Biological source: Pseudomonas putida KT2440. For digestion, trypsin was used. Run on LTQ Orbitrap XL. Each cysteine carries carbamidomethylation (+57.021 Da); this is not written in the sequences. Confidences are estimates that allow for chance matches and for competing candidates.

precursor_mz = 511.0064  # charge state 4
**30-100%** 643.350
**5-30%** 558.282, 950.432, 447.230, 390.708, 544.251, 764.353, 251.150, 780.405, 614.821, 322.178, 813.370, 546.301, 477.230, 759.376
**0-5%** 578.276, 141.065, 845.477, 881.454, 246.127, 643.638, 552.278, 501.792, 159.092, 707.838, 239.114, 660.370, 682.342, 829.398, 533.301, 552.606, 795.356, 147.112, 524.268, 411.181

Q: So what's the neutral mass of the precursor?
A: The calculation (m/z − 1.00728) × 4 returns 2039.996 Da.

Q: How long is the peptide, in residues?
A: Length: 18 residues.

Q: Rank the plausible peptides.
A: LCLHASMLSFTHPVSGQR, probability 99%

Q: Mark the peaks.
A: 643.350: y6; 558.282: y10++; 447.230: y4; 390.708: y7++; 251.150: internal LH; 780.405: y7; 614.821: y11++; 322.178: y6++; 813.370: b7; 546.301: y5; 759.376: y14++; 881.454: y8; 246.127: a2; 552.278: y15+++; 239.114: internal TH; 795.356: b7-H2O; 524.268: b4; 411.181: internal CLH